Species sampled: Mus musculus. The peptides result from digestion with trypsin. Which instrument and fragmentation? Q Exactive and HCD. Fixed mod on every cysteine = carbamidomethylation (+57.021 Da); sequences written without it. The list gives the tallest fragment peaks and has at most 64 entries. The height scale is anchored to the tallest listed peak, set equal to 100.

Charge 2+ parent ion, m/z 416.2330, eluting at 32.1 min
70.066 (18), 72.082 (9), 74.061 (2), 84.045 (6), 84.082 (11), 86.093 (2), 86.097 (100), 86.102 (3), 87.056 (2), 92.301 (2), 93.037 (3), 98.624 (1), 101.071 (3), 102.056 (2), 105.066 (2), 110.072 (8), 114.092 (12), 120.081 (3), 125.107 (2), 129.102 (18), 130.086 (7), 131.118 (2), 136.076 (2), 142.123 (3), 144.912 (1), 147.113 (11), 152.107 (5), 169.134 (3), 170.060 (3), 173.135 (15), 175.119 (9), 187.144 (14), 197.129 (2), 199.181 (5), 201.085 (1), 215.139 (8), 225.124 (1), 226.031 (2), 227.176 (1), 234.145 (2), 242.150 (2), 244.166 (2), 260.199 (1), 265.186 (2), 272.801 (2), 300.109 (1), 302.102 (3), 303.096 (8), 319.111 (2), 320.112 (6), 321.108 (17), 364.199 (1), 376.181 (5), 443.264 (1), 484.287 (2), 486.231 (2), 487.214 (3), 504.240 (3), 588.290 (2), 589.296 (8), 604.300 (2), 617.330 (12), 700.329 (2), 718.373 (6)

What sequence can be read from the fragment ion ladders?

In neutral form, the 2+ precursor at m/z 416.2330 has a mass of 830.451 Da.

With water plus a proton (19.018) as the starting point, the y ladder from the C-terminus reads:
y1 147.113: +128.095 = K
y3 376.181: +229.068 = tentatively D + N, order unknown
y4 504.240: +128.059 = Q
y5 617.330: +113.090 = L/I
y6 718.373: +101.043 = T
End of the y ladder to MH+: 113.09 = L/I

Combined: LTLQ<gap 229.068>K. These steps give only the mass of each gap. L = Leu or Ile.

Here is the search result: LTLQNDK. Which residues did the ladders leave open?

Gap 229.068 -> ND (229.070)
Peptide mass: 830.450 Da (calculated).

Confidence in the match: 0.99
Peak labels: immonium L/I 86.10; y1-H2O 129.10; a2 187.14; y5 617.33; y1 147.11; immonium K-NH3 84.08; b2 215.14; y1-NH3 130.09; y6 718.37; immonium Q-NH3 84.05; y3 376.18; immonium Q 101.07; y4-NH3 487.21; y4 504.24; immonium T 74.06; internal-LQ 242.15; immonium N 87.06; y4-H2O 486.23; b2-H2O 197.13